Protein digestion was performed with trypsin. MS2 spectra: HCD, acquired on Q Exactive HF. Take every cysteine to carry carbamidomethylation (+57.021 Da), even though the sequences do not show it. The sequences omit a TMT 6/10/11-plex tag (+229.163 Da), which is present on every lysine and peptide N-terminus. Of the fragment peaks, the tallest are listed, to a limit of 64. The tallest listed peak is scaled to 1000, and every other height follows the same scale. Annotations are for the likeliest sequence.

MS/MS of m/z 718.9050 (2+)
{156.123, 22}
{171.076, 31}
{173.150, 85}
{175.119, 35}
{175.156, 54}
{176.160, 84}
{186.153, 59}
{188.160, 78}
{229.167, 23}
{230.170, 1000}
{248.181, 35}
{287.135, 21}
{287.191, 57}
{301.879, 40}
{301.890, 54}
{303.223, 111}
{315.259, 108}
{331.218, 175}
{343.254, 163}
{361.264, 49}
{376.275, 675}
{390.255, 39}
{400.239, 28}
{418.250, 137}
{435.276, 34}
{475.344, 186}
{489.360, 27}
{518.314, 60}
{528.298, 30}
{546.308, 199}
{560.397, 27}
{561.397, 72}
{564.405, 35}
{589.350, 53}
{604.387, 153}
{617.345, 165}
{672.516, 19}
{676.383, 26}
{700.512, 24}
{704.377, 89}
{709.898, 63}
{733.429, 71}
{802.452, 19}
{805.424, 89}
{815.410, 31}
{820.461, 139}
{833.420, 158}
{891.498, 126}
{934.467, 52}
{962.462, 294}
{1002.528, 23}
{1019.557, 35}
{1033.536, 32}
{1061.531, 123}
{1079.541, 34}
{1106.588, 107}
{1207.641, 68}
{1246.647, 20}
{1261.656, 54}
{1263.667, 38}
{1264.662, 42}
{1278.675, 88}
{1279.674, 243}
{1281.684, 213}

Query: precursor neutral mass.
1435.795 Da, calculated as (m/z − 1.00728) × 2.

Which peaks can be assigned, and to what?
376.275	y(1)
475.344	y(2)
604.387	y(3)
733.429	y(4)
820.461	y(5)
891.498	y(6)
1019.557	y(7)
1106.588	y(8)
331.218	b(1)
418.250	b(2)
546.308	b(3)
617.345	b(4)
704.377	b(5)
833.420	b(6)
962.462	b(7)
1061.531	b(8)
802.452	y(5)-H2O
1002.528	y(7)-NH3
400.239	b(2)-H2O
528.298	b(3)-H2O
815.410	b(6)-H2O
303.223	a(1)
390.255	a(2)
518.314	a(3)
589.350	a(4)
676.383	a(5)
805.424	a(6)
934.467	a(7)
1033.536	a(8)
709.898	prec-H2O 2+
287.135	int SQA
230.170	whole tag

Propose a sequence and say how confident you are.
TSQASEEVK [0.99]

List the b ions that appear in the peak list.
b1, b2, b3, b4, b5, b6, b7 and b8.

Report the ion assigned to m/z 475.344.
At m/z 475.344: y(2), corresponding to the last 2 residues (VK), charge 1+.